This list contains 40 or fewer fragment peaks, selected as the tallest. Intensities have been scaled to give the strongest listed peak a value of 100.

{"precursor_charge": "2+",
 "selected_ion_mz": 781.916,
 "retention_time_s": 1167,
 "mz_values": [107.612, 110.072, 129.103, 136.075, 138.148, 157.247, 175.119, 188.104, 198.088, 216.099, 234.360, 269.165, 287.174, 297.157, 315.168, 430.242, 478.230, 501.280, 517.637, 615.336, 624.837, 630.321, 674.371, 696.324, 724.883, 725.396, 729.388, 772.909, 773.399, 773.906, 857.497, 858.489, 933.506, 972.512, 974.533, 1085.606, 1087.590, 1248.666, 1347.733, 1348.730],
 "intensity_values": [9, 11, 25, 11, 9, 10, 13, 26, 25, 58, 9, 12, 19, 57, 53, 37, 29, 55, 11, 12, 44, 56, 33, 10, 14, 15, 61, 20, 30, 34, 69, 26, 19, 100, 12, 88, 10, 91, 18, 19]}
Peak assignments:
136.075	imm(Y)
175.119	y1
188.104	a2
198.088	b2-H2O
216.099	b2
287.174	a3
297.157	b3-H2O
315.168	b3
430.242	y4
478.230	b4
501.280	y5
624.837	y11^2+
630.321	y6
674.371	y12^2+
724.883	y13^2+
729.388	y7
772.909	precursor-H2O^2+
773.399	precursor-NH3^2+
773.906	precursor-NH3^2+ iso1
857.497	y8
933.506	b8
972.512	y9
1085.606	y10
1248.666	y11
1347.733	y12
1348.730	y12 iso1
Top candidate: NTVYLDKVEAPASR
Assignment confidence: 99%
Modifications: none
Formula: C68H111N19O23
Share of listed intensity explained: 86%
Protein match: Small ribosomal subunit protein uS8 (rpsH, A0A1M6G948)
Location: 18-31
Neutral mass: 1561.817 Da

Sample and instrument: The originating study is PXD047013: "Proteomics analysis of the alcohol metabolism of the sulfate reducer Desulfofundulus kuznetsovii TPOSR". Material from Desulfofundulus sp. TPOSR was analysed. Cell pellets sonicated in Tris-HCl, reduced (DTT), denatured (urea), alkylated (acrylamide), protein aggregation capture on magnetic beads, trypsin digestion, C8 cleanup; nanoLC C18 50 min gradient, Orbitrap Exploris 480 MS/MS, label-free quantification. Experimental condition: strain: TPOSR (DSM 110707); genome: GCF_011393055.1; material: cells; treatment: lactate (20 mM) as electron donor; time: mid-exponential phase. Proteins were subjected to digestion with trypsin. Instrument used: Orbitrap Exploris 480. Fragmentation used: HCD.